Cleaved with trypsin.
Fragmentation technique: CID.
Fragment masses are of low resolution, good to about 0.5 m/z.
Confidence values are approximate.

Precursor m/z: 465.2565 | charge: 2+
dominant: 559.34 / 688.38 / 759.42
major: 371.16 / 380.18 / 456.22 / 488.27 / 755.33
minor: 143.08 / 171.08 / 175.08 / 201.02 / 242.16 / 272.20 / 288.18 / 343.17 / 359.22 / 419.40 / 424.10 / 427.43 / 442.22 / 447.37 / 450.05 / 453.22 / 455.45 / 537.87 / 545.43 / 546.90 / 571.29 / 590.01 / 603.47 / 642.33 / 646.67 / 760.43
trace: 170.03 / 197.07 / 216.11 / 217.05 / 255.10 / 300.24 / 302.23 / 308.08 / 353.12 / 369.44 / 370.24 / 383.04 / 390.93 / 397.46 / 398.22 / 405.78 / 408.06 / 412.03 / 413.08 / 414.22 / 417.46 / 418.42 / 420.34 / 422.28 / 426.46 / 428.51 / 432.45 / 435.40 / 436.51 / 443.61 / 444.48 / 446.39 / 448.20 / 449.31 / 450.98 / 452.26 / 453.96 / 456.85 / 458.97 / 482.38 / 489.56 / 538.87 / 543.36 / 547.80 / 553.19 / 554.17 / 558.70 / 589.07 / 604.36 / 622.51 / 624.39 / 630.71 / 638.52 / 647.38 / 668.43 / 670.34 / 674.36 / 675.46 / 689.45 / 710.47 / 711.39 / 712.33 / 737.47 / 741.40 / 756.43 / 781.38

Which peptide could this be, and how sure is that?
#1 GLAEAEAIR - 0.99

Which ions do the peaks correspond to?
143.08: a2, 171.08: b2, 175.08: y1, 242.16: b3, 288.18: y2, 353.12: b4-H2O, 359.22: y3, 371.16: b4, 380.18: y7++, 442.22: b5, 456.22: parent-H2O++, 488.27: y4, 559.34: y5, 571.29: b6, 642.33: b7, 688.38: y6, 689.45: y6 13C, 737.47: b8-H2O, 755.33: b8, 756.43: b8 13C, 759.42: y7, 760.43: y7 13C

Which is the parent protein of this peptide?
Flotillin (SAMN02745229_00320, A0A1M5QHN4, Butyrivibrio fibrisolvens), residues 371 to 379.

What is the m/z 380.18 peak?
The peak at m/z 380.18 is y7++: the last 7 residues (AEAEAIR), charge 2+.